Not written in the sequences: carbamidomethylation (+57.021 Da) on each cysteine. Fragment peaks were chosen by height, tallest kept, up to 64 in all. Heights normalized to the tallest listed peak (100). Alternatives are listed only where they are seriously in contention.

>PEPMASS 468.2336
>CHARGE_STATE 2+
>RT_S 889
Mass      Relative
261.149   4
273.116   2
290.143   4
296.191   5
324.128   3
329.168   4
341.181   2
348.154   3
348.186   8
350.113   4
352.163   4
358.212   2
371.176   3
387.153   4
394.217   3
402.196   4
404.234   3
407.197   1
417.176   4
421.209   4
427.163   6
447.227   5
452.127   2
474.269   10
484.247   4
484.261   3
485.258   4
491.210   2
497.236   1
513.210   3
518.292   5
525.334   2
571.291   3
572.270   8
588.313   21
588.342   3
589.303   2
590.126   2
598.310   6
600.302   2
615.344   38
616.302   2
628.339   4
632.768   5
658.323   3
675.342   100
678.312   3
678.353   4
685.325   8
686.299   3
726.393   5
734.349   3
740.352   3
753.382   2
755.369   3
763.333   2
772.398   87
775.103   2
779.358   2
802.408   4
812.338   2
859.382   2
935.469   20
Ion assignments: 290.143 is y2+; 474.269 is y4+; 588.313 is y5+; 675.342 is y6+; 772.398 is y7+; 348.154 is b3+; 273.116 is y2-NH3+; 571.291 is y5-NH3+; 658.323 is y6-NH3+; 329.168 is y6-H2O++; 755.369 is y7-NH3+
Putative IDs: {"YPSNAIDR": "99%"}
Formula: C40H62N12O14
Calculated mass: 934.4508 Da
Error: +1.9 ppm
Explained intensity: 51%
Bonds covered: 5 of 7
Protein match: C-terminal processing protease CtpA/Prc, contains a PDZ domain (SAMN05444388_10374, A0A1M5KGK1)
Species: Flavobacterium johnsoniae
Precursor neutral mass: 934.453 Da
Stretches of unproven order: A5-I6, D7-R8

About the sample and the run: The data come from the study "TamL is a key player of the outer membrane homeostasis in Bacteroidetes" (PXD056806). Taxon: Flavobacterium johnsoniae. Sample conditions: medium: CYE medium. Digestion enzyme: trypsin. Note that the instrument was timsTOF Pro.